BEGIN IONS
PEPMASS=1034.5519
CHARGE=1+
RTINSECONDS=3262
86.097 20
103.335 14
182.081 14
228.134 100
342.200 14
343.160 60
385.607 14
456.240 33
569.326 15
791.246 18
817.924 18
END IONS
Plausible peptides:
1. NLDLLVQGY 0.80
2. VENLLANVY 0.10
Different peptides fit this precursor.
Measured neutral mass: 1033.545 Da
Peak labels, taking the likeliest candidate:
ion	m/z
imm(L/I)	86.097
y1	182.081
b2	228.134
int LDL	342.200
b3	343.160
b4	456.240
b5	569.326

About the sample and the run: Sample species: Homo sapiens. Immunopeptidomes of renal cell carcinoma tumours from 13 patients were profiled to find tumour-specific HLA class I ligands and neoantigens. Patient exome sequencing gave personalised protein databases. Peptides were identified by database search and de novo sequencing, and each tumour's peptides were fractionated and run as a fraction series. A protease was not used on the sample before the peptides were measured. Data were collected on Q Exactive HF.